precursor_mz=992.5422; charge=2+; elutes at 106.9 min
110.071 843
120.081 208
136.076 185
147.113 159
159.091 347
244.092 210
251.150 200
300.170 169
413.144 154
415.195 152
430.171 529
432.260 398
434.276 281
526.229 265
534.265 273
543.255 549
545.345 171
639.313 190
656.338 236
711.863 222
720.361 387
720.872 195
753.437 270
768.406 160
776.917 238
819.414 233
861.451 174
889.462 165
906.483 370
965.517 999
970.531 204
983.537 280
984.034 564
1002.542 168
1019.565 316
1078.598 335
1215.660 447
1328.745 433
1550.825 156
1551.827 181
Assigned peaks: 147.11 -> y_1 +K, 432.26 -> y_3 +WV, 545.35 -> y_4 +L, 753.44 -> y_6 +AH, 965.52 -> y_8 +PD, 1078.60 -> y_9 +I, 1215.66 -> y_10 +H, 1328.75 -> y_11 +L, 244.09 -> b_2 +QD, 430.17 -> b_3 +W, 543.26 -> b_4 +L, 656.34 -> b_5 +I, 906.48 -> b_7 +LH, 1019.57 -> b_8 +I, 776.92 -> b_13(2+), 413.14 -> b_3-NH3, 526.23 -> b_4-NH3, 639.31 -> b_5-NH3, 889.46 -> b_7-NH3, 1002.54 -> b_8-NH3, 711.86 -> b_12-NH3(2+), 768.41 -> b_13-NH3(2+), 983.54 -> precursor-H2O(2+), 984.03 -> precursor-NH3(2+), 251.15 -> internal LH, 300.17 -> internal WL, 415.20 -> internal DWL, 534.27 -> internal PDAHL, 110.07 -> imm(H), 159.09 -> imm(W)
Match: QDWLILHIPDAHLWVK (confident)
Modifications: none | Error: -1.6 ppm | Matched intensity: 82% | Bonds covered: 11 of 15 | Residues whose order the peaks leave open: Q1-D2, P9-D10, A11-H12, W14-V15

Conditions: Taxonomy: Homo sapiens. The sample: material: cultured cells; method: SILAC triplex (light, medium, heavy), Q Exactive HCD DDA; mixed cell types: embryonic stem cells, embryonic stem cell-derived MSC, bone marrow-derived MSC; extract: chromatin-bound protein fraction; fraction: 7. Enzyme: trypsin. Peptide fragmentation: HCD.